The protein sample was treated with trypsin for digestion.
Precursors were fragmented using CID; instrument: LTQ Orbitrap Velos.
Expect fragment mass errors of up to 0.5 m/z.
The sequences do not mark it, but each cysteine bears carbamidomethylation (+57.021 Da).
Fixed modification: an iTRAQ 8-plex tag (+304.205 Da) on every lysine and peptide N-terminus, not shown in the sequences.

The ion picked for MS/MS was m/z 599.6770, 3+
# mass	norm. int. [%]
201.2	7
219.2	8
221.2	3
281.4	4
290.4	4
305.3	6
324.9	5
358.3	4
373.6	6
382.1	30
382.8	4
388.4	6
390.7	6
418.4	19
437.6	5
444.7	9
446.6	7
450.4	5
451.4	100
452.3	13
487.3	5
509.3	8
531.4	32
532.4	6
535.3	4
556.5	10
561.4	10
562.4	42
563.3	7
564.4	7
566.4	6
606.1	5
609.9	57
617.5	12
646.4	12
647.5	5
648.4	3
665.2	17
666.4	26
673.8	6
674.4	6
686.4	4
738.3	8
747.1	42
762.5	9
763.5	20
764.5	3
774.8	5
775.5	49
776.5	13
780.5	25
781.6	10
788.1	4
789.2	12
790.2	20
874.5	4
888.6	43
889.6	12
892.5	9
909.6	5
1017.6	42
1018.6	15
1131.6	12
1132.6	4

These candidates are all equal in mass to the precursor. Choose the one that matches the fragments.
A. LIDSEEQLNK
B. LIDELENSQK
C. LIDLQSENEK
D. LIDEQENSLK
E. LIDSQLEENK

B.

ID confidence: 99%
Marked peaks: y2++ 290.4 | b1 418.4 | b5++ 444.7 | y1 451.4 | y1 M+1 452.3 | b6++ 509.3 | b2 531.4 | b2 M+1 532.4 | y2-H2O 561.4 | y2-NH3 562.4 | y2-NH3 M+1 563.3 | b7++ 566.4 | b8++ 609.9 | b3 646.4 | b3 M+1 647.5 | b9-H2O++ 665.2 | y3 666.4 | y4-H2O 762.5 | y4-NH3 763.5 | y4-NH3 M+1 764.5 | b4 775.5 | b4 M+1 776.5 | y4 780.5 | y4 M+1 781.6 | b5 888.6 | b5 M+1 889.6 | y5-NH3 892.5 | y5 909.6 | b6 1017.6 | b6 M+1 1018.6 | b7 1131.6 | b7 M+1 1132.6